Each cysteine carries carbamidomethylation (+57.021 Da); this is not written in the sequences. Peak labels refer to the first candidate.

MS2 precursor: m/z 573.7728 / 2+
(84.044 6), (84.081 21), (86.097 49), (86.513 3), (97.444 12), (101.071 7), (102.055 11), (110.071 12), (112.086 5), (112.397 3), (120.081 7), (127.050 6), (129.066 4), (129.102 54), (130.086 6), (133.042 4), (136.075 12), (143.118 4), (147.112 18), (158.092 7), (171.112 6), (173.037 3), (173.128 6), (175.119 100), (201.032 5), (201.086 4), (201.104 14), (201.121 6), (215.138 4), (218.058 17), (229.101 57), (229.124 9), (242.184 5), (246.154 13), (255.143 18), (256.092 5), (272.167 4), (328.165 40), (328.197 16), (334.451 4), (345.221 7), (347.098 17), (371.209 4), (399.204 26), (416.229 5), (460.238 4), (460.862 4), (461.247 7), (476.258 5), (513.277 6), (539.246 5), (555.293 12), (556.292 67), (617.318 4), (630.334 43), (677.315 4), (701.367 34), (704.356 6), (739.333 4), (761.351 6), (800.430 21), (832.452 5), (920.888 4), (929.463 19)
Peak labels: 84.044 (imm(E-H2O)), 102.055 (imm(E)), 112.086 (imm(R-NH3)), 120.081 (imm(F)), 133.042 (imm(C(cam))), 158.092 (y1-NH3), 175.119 (y1), 218.058 (b2), 255.143 (y2-NH3), 272.167 (y2), 347.098 (b3), 476.258 (y4), 630.334 (y6), 701.367 (y7), 800.430 (y8), 929.463 (y9)
Ranking:
- GCEVAPGFGPR (near certain, 99%)
Modified residues: only the fixed ones
Elemental formula: C49H75N15O15S
Monoisotopic mass: 1145.5288 Da
Error: +2.0 ppm
Matched intensity: 35%
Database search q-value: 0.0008
Source protein: Actin filament-associated protein 1-like 1 (Afap1l1, Q8BZI0)

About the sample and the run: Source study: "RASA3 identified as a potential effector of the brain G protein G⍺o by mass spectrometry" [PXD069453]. The biological material was derived from Mus musculus. Sample details: material: whole brain lysate immunoprecipitate; treatment: control IgG IP; extract: gel plug in-gel tryptic digest. The digest was prepared with trypsin. Instrument = Q Exactive Plus; fragmentation = HCD.